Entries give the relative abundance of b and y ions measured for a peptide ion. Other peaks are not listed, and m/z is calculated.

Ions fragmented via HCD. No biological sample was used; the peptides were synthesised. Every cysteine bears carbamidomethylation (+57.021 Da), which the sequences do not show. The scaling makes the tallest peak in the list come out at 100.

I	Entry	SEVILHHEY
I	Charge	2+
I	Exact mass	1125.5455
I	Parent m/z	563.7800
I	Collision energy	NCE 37
m/z              INTENSITY [%]    Ion
--------------------------------------------------
182.08           7                y(1)
217.08           100              b(2)
311.12           1                y(2)
316.15           27               b(3)
349.67           2                y(5)++
406.21           2                y(6)++
429.23           4                b(4)
448.18           61               y(3)
455.74           2                y(7)++
585.24           23               y(4)
679.38           2                b(6)
698.33           14               y(5)
811.41           11               y(6)
816.44           2                b(7)
910.48           5                y(7)

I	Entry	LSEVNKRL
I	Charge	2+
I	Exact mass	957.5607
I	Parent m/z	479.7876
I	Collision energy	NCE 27
m/z              INTENSITY [%]    Ion
--------------------------------------------------
132.10           1                y(1)
201.12           14               b(2)
288.20           2                y(2)
315.21           4                y(5)++
330.17           7                b(3)
379.73           19               y(6)++
414.24           10               b(7)++
416.30           4                y(3)
423.25           100              y(7)++
530.34           19               y(4)
629.41           25               y(5)
758.45           37               y(6)
827.47           3                b(7)
845.48           38               y(7)

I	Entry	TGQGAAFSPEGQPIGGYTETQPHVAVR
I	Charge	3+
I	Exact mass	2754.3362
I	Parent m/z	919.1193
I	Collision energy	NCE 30
m/z              INTENSITY [%]    Ion
--------------------------------------------------
159.08           7                b(2)
175.12           16               y(1)
274.19           6                y(2)
287.14           14               b(3)
291.18           2                y(5)++
339.71           12               y(6)++
344.16           9                b(4)
345.22           36               y(3)
415.19           9                b(5)
444.29           13               y(4)
454.26           2                y(8)++
486.23           10               b(6)
569.30           3                y(10)++
581.35           6                y(5)
633.30           9                b(7)
678.40           100              y(6)
707.86           13               y(13)++
720.33           11               b(8)
764.40           5                y(14)++
806.46           17               y(7)
812.93           69               y(15)++
905.47           12               y(17)++
907.51           29               y(8)
946.43           3                b(10)
969.99           2                y(18)++
1018.51          73               y(19)++
1036.55          18               y(9)
1062.03          28               y(20)++
1131.51          16               b(12)
1135.56          13               y(21)++
1137.60          30               y(10)
1171.08          10               y(22)++
1235.11          5                y(24)++
1300.66          8                y(11)
1341.64          2                b(14)
1357.69          17               y(12)
1414.71          55               y(13)
1527.79          3                y(14)
1624.84          36               y(15)

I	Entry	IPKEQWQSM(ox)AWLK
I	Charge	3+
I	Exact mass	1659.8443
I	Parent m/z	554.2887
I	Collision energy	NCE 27
m/z              INTENSITY [%]    Ion
--------------------------------------------------
147.11           5                y(1)
211.14           2                b(2)
260.20           5                y(2)
376.19           2                y(6)++
391.71           2                b(6)++
446.28           2                y(3)
455.74           2                b(7)++
596.34           2                b(5)
608.29           1                b(10)++
664.35           4                y(5)
701.33           3                b(11)++
725.86           12               y(11)++
751.38           22               y(6)
757.88           2                b(12)++
774.39           100              y(12)++
782.42           2                b(6)
879.44           6                y(7)
1322.62          2                y(10)

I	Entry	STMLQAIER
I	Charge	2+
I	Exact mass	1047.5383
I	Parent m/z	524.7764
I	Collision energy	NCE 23
m/z              INTENSITY [%]    Ion
--------------------------------------------------
175.12           9                y(1)
189.09           32               b(2)
304.16           14               y(2)
308.67           2                y(5)++
320.13           26               b(3)
365.22           4                y(6)++
417.25           19               y(3)
430.74           47               y(7)++
433.21           25               b(4)
481.26           10               y(8)++
488.28           53               y(4)
561.27           8                b(5)
616.34           100              y(5)
632.31           7                b(6)
729.43           72               y(6)
745.39           3                b(7)
860.47           59               y(7)
874.43           2                b(8)

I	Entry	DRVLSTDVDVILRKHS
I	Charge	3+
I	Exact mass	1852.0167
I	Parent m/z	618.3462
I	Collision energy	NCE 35
m/z              INTENSITY [%]    Ion
--------------------------------------------------
106.05           35               y(1)
243.11           63               y(2)
272.14           12               b(2)
286.16           2                b(5)++
320.70           5                y(5)++
371.20           16               y(3)
377.24           17               y(6)++
394.20           7                b(7)++
426.77           32               y(7)++
443.74           5                b(8)++
484.29           38               b(4)
501.25           8                b(9)++
527.30           18               y(4)
533.82           14               y(9)++
550.78           3                b(10)++
571.32           22               b(5)
591.34           4                y(10)++
607.32           4                b(11)++
640.39           57               y(5)
672.37           22               b(6)
685.38           5                y(12)++
741.92           12               y(13)++
753.47           56               y(6)
787.39           100              b(7)
805.96           62               b(14)++
852.54           21               y(7)
886.46           12               b(8)
967.57           25               y(8)
1001.49          68               b(9)
1100.56          9                b(10)
1213.64          3                b(11)

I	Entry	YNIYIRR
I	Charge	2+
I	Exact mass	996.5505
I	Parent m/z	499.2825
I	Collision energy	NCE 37
m/z              INTENSITY [%]    Ion
--------------------------------------------------
175.12           100              y(1)
278.11           90               b(2)
304.19           5                y(4)++
331.22           4                y(2)
360.73           18               y(5)++
391.20           20               b(3)
417.75           26               y(6)++
444.30           9                y(3)
554.26           4                b(4)
607.37           27               y(4)
720.45           12               y(5)
823.45           9                b(6)
834.49           12               y(6)

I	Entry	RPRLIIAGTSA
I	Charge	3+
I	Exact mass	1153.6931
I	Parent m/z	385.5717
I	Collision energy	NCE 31
m/z              INTENSITY [%]    Ion
--------------------------------------------------
177.09           62               y(2)
205.63           10               b(3)++
262.18           11               b(4)++
318.72           23               b(5)++
375.26           50               b(6)++
410.26           4                b(3)
410.78           61               b(7)++
439.29           100              b(8)++
489.81           55               b(9)++
533.33           17               b(10)++
636.43           5                b(5)
749.51           4                b(6)
877.57           14               b(8)
978.62           4                b(9)

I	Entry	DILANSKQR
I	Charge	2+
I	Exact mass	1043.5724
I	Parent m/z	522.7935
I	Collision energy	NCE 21
m/z              INTENSITY [%]    Ion
--------------------------------------------------
175.12           7                y(1)
229.12           39               b(2)
303.18           9                y(2)
316.68           2                y(5)++
342.20           30               b(3)
352.20           18               y(6)++
408.74           100              y(7)++
413.24           13               b(4)
431.27           4                y(3)
465.28           31               y(8)++
518.30           12               y(4)
527.28           3                b(5)
614.31           2                b(6)
632.35           31               y(5)
703.38           42               y(6)
742.41           2                b(7)
816.47           28               y(7)
870.47           4                b(8)

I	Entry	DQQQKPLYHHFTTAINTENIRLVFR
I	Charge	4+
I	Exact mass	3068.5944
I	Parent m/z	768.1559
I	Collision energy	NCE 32
m/z              INTENSITY [%]    Ion
--------------------------------------------------
175.12           20               y(1)
244.09           27               b(2)
372.15           12               b(3)
459.29           10               y(7)++
500.21           8                b(4)
569.79           5                b(9)++
631.35           8                y(10)++
638.32           15               b(10)++
644.69           45               y(16)+++
687.90           8                y(11)++
690.37           15               y(17)+++
711.85           5                b(11)++
723.41           12               y(12)++
744.73           8                y(18)+++
762.37           8                b(12)++
773.94           27               y(13)++
782.42           5                y(19)+++
814.77           75               y(20)+++
824.46           92               y(14)++
838.44           2                b(7)
848.42           5                b(14)++
857.47           25               y(21)+++
898.00           100              y(15)++
900.16           5                y(22)+++
942.84           5                y(23)+++
966.53           40               y(16)++
1001.51          5                b(8)
1035.06          8                y(17)++
1116.59          2                y(18)++
1138.56          15               b(9)
1221.66          5                y(20)++

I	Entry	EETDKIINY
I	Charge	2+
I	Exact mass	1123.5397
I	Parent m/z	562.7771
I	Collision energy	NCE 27
m/z              INTENSITY [%]    Ion
--------------------------------------------------
182.08           100              y(1)
259.09           30               b(2)
296.12           85               y(2)
360.14           2                b(3)
383.21           2                y(6)++
409.21           8                y(3)
433.73           3                y(7)++
475.17           2                b(4)
522.29           1                y(4)
603.26           6                b(5)
650.39           6                y(5)
716.35           16               b(6)
765.41           11               y(6)
829.43           16               b(7)
866.46           28               y(7)
943.47           8                b(8)
995.50           2                y(8)

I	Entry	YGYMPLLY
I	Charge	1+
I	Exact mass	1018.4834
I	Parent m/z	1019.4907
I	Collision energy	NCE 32
m/z              INTENSITY [%]    Ion
--------------------------------------------------
221.09           18               b(2)
295.17           64               y(2)
384.16           100              b(3)
408.25           11               y(3)
505.30           82               y(4)
612.25           13               b(5)
636.34           10               y(5)
838.42           9                b(7)

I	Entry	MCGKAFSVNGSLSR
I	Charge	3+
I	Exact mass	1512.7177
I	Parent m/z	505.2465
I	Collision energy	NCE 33
m/z              INTENSITY [%]    Ion
--------------------------------------------------
175.12           30               y(1)
262.15           10               y(2)
292.08           13               b(2)
349.10           3                b(3)
375.24           15               y(3)
462.27           15               y(4)
477.19           3                b(4)
483.75           3                y(9)++
519.29           61               y(5)
548.23           4                b(5)
583.32           18               y(11)++
611.83           15               y(12)++
633.33           100              y(6)
691.85           21               y(13)++
695.30           4                b(6)
732.40           12               y(7)
782.33           16               b(7)
819.43           17               y(8)
881.40           4                b(8)
966.50           18               y(9)
1037.54          17               y(10)

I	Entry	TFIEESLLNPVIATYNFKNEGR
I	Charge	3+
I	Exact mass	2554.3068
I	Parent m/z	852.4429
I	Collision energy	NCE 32
m/z              INTENSITY [%]    Ion
--------------------------------------------------
175.12           4                y(1)
232.14           14               y(2)
249.12           100              b(2)
361.18           4                y(3)
362.21           14               b(3)
475.23           10               y(4)
491.25           8                b(4)
564.78           2                y(9)++
600.29           6                y(10)++
603.32           8                y(5)
620.29           3                b(5)
656.84           13               y(11)++
706.37           4                y(12)++
750.39           10               y(6)
754.90           57               y(13)++
811.92           22               y(14)++
864.43           23               y(7)
868.46           10               y(15)++
925.00           6                y(16)++
968.52           8                y(17)++
1027.50          25               y(8)
1033.04          4                y(18)++
1097.56          5                y(19)++
1098.07          8                b(19)++
1128.54          46               y(9)
1154.10          4                y(20)++
1199.58          84               y(10)
1312.66          55               y(11)
1411.73          9                y(12)
1508.79          71               y(13)
1622.83          16               y(14)
1735.91          3                y(15)